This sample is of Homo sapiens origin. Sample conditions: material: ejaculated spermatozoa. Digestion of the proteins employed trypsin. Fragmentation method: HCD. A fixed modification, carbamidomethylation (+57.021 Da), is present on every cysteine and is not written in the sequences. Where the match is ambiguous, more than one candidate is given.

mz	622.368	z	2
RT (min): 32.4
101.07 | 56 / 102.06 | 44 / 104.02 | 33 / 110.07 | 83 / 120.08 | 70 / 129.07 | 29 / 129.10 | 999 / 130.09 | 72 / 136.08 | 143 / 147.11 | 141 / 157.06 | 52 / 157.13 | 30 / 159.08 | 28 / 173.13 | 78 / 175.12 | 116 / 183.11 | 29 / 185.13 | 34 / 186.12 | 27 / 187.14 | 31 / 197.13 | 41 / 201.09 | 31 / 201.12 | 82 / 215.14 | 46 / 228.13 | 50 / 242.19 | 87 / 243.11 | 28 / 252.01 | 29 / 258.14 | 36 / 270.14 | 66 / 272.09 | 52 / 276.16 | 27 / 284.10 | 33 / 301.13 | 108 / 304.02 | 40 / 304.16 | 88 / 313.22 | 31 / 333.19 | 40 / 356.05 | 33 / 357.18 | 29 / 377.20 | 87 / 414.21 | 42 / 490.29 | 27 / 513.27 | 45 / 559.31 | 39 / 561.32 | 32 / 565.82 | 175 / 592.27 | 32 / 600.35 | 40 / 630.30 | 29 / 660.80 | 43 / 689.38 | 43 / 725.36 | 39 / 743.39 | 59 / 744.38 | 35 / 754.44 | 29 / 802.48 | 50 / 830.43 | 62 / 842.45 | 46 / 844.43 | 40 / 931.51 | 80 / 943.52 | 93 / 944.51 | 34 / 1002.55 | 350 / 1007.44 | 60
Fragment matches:
y1 +K: 147.11
y2 +E: 276.16
y3 +T: 377.20
y4 +I: 490.29
y5 +A: 561.32
y6 +Q: 689.38
y8 +EI: 931.51
y9 +A: 1002.55
y10^2+ +K: 565.82
b2 +IK: 242.19
b3 +A: 313.22
b7: 754.44
y1-18: 129.10
y1-17: 130.09
y2-18: 258.14
imm Q: 101.07
imm E: 102.06
Proposed sequence: IKAEIQAITEK
Probability correct: 0.99
Formula: C55H98N14O18
Share of listed intensity explained: 49%
Cleavages seen: 9 of 10
Protein: Coiled-coil domain-containing protein 175 (CCDC175, P0C221)
Position in protein: 473-483
Protein's organism: Homo sapiens
Neutral mass: 1242.721 Da
Order not shown by the fragments: E4-I5